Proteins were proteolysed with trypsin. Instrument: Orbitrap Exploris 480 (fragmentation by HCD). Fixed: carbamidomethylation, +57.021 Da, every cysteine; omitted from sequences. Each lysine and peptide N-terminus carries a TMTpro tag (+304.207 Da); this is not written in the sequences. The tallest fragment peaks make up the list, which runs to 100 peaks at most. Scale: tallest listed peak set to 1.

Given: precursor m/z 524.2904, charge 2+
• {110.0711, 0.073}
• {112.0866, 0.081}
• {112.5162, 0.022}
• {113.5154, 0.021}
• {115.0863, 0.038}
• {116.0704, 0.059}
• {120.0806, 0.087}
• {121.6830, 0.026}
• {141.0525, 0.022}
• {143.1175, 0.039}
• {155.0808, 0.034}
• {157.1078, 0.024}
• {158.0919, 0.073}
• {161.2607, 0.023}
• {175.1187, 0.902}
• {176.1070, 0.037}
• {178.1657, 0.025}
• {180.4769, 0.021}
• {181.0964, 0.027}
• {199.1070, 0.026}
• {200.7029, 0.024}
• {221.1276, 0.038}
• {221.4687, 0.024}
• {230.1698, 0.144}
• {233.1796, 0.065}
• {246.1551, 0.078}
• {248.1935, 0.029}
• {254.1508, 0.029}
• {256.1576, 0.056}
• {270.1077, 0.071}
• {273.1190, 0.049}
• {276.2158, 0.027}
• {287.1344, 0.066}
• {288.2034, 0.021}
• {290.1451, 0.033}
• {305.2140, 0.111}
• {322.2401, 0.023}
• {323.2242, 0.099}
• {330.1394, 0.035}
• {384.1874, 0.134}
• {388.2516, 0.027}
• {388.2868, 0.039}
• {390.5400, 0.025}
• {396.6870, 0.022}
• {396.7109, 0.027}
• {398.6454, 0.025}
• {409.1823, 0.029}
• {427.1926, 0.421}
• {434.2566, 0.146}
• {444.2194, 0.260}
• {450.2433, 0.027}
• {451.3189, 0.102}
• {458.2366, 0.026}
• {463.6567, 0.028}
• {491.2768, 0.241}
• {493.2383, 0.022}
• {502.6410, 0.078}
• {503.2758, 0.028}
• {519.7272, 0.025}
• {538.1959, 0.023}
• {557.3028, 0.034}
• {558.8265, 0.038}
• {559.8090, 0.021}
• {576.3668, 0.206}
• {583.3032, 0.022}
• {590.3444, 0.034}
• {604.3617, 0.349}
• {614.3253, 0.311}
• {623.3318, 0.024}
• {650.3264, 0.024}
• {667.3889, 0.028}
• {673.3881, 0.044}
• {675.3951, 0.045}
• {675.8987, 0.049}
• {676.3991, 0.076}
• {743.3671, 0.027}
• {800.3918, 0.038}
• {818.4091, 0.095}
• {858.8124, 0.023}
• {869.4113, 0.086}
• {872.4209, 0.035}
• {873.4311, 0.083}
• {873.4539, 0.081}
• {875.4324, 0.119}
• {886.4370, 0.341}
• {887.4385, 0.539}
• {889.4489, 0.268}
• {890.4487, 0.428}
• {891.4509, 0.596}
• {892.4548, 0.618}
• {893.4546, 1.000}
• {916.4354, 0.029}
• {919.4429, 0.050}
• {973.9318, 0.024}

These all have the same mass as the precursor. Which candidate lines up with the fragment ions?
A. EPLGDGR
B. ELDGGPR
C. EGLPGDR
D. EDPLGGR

C = EGLPGDR. Matched ions (b and y): 4 for A, 4 for B, 9 for C and 4 for D.

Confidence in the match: 0.85
Peak identities:
y(1)	175.1187
y(2)	290.1451
y(4)	444.2194
y(5)	557.3028
y(6)	614.3253
b(1)	434.2566
b(2)	491.2768
b(3)	604.3617
b(6)	873.4539
y(1)-H2O	157.1078
y(1)-NH3	158.0919
y(2)-NH3	273.1190
y(3)-NH3	330.1394
y(4)-NH3	427.1926
a(3)	576.3668
internal-PGD	270.1077
Imm-R-NH3	112.0866
intact tag	305.2140